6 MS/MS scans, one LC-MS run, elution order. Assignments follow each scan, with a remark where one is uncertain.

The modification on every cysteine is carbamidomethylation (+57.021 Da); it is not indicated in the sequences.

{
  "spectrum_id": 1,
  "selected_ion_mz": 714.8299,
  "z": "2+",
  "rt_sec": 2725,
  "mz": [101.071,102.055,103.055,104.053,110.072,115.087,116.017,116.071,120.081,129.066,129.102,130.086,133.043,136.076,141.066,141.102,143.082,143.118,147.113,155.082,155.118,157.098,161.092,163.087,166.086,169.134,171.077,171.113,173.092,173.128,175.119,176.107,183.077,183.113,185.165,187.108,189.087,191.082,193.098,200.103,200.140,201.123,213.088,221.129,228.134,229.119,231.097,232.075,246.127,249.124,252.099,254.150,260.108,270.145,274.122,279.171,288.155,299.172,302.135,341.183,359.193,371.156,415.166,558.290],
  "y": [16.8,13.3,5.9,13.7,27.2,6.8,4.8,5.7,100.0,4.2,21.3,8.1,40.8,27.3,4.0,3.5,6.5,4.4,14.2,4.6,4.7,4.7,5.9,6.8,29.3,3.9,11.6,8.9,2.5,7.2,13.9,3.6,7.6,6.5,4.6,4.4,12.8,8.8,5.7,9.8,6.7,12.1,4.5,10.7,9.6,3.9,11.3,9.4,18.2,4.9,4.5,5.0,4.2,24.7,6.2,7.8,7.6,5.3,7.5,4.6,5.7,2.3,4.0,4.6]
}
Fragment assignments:
166.086 → y(1)
279.171 → y(2)
189.087 → b(2)
288.155 → b(3)
359.193 → b(4)
558.290 → b(6)
171.077 → b(2)-H2O
270.145 → b(3)-H2O
341.183 → b(4)-H2O
161.092 → a(2)
299.172 → int. VAQ
302.135 → int. TEA
101.071 → immonium Q
102.055 → immonium E
104.053 → immonium M
120.081 → immonium F
133.043 → immonium C(cam)
Sequence: STVAQAMTEACIF - 0.80
Neutral mass: 1427.645 Da

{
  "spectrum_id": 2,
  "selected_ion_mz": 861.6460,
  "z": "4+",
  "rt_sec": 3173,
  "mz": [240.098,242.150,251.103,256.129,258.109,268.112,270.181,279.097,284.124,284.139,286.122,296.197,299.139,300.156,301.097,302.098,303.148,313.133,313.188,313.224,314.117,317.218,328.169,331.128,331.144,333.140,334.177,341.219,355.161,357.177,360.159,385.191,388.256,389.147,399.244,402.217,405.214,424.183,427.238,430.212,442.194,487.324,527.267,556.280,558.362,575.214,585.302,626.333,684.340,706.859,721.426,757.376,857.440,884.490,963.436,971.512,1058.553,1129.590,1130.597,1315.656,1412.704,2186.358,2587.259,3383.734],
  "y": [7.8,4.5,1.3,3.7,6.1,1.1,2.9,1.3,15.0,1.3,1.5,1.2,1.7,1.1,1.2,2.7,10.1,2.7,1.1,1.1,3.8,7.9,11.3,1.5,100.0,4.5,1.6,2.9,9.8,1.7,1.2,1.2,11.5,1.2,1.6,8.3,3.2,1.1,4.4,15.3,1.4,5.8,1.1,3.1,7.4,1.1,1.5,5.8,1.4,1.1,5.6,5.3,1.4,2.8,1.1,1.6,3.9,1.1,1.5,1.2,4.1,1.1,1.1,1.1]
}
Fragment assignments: no ion series assigned
Sequence: none found
Neutral mass: 3442.555 Da

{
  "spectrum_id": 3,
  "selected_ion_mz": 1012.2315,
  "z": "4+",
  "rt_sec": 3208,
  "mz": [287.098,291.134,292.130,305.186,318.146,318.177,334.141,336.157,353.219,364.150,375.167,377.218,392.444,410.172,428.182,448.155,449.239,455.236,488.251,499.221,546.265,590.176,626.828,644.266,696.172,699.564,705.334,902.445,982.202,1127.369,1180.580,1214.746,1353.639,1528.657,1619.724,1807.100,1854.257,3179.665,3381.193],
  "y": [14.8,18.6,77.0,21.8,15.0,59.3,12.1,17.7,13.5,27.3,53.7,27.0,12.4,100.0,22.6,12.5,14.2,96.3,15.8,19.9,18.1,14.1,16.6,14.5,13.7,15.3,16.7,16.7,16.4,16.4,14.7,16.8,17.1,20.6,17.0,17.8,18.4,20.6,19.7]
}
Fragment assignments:
318.177 → y(3)
455.236 → y(4)
705.334 → y(6)
1528.657 → y(13)
428.182 → b(3)
499.221 → b(4)
410.172 → b(3)-H2O
287.098 → int. NDG
292.130 → int. YAG
318.146 → int. TYA-H2O
334.141 → int. FGE
336.157 → int. TYA
364.150 → int. TDF
Sequence: YTYAGIGGNFGEVTYGKNDGALGVITDFTDIMSYHGNK - 0.60
Neutral mass: 4044.897 Da

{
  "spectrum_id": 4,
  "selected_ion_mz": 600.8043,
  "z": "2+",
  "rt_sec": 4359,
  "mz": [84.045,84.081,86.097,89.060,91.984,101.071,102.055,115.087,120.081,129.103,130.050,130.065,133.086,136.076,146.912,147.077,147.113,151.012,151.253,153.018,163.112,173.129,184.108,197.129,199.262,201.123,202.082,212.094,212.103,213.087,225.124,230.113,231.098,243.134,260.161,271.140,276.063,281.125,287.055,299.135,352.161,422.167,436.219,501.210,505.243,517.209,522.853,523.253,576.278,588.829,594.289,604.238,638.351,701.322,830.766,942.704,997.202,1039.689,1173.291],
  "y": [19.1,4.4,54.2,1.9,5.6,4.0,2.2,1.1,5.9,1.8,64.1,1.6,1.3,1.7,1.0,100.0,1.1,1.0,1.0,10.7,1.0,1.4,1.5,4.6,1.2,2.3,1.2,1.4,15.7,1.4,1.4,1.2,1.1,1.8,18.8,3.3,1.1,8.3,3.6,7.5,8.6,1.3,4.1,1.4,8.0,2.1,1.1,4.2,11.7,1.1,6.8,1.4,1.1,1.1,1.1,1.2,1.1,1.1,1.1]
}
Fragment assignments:
147.077 → y(1)
260.161 → y(2)
225.124 → b(2)
436.219 → b(4)
523.253 → b(5)
594.289 → b(6)
130.050 → y(1)-NH3
243.134 → y(2)-NH3
505.243 → b(5)-H2O
576.278 → b(6)-H2O
84.045 → a(1)
197.129 → a(2)
173.129 → int. SL-CO
184.108 → int. PN-CO
201.123 → int. SL
202.082 → int. NS
212.103 → int. PN
281.125 → int. PNS-H2O
299.135 → int. PNS
517.209 → int. PNSAM(+15.99)
604.238 → int. PNSAM(+15.99)S
86.097 → immonium L/I
101.071 → immonium Q
Sequence: (-17.03)-QLPNSAM(+15.99)SLLQ - 0.65
Neutral mass: 1199.594 Da

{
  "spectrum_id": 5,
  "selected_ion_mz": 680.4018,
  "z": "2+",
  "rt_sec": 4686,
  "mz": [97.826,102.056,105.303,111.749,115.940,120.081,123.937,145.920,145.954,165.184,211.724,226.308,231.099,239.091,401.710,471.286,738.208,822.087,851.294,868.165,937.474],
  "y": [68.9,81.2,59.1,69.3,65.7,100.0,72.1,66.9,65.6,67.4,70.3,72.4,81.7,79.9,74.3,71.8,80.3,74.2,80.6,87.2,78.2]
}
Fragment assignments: no ion series assigned
Sequence: unknown
Neutral mass: 1358.789 Da

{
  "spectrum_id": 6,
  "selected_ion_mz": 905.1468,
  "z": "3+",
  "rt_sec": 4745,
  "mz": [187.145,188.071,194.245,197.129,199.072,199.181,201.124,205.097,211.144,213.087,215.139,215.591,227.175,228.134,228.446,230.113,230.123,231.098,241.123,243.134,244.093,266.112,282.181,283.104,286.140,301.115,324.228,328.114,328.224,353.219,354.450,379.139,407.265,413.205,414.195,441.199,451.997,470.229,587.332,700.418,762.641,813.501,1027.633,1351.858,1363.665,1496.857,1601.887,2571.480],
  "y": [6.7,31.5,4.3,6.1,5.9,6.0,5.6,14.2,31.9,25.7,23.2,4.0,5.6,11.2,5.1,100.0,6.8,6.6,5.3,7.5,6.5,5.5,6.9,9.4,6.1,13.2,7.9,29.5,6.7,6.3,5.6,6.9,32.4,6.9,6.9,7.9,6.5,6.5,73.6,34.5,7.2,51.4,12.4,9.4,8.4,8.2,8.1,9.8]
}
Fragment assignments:
587.332 → y(5)
700.418 → y(6)
813.501 → y(7)
1027.633 → y(9)
301.115 → b(3)
414.195 → b(4)
283.104 → b(3)-H2O
282.181 → int. LPA
324.228 → int. PLL
328.224 → int. LLT
Sequence: EGNLEFENGNQMPLLTLLLPALMR - 0.90
Neutral mass: 2712.419 Da

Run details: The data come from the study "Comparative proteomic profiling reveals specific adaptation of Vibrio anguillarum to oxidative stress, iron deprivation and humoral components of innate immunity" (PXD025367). The sample was obtained from Vibrio anguillarum. Proteins were proteolysed with trypsin. The instrument was Q Exactive, and the fragmentation method was HCD.